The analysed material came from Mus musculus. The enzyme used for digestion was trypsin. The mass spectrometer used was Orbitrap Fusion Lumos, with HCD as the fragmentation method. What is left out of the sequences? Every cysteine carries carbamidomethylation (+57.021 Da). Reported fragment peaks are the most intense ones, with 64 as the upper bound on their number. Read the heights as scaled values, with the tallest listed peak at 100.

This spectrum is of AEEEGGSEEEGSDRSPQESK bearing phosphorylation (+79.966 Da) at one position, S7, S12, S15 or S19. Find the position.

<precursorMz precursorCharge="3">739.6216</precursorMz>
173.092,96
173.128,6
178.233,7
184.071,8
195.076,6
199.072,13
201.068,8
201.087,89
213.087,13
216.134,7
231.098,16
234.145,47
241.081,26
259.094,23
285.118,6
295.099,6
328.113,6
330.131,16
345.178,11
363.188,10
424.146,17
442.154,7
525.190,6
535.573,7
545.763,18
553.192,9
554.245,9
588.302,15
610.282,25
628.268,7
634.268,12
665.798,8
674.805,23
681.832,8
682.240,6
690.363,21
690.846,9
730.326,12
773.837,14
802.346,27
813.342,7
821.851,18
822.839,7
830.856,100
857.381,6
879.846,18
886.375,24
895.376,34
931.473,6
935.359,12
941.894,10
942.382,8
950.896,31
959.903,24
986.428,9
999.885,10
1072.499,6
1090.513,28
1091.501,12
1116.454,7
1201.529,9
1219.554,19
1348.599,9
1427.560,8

It is on S7, making the peptide AEEEGGS[+79.9663]EEEGSDRSPQESK. The site that agrees with y11++ at 610.282, y12++ at 674.805 and y10 at 1090.513 is S7 and not S12. Supporting ion data: y11++ at 610.282, y12++ at 674.805 and y10 at 1090.513. Fit: S7, not S15. y2 at 234.145, y11++ at 610.282 and y10 at 1090.513 can be matched with the modification on S7, but not with it on S19.

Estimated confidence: confident, 99%
Marked peaks: a2 at 173.092; b2 at 201.087; y2-H2O at 216.134; internal EE-CO at 231.098; y2 at 234.145; internal EE-H2O at 241.081; internal EE at 259.094; b3 at 330.131; y3-H2O at 345.178; y3 at 363.188; y10++ at 545.763; y5 at 588.302; y11++ at 610.282; y12-H2O++ at 665.798; y12++ at 674.805; y13-H2O++ at 730.326; y14-H3PO4++ at 773.837; y15-H3PO4++ at 802.346; y16-H3PO4++ at 830.856; y16++ at 879.846; y17-H3PO4++ at 895.376; y17-H2O++ at 935.359; y18-H3PO4++ at 959.903; y18-H2O++ at 999.885; y10-H2O at 1072.499; y10 at 1090.513; y11 at 1219.554; y12 at 1348.599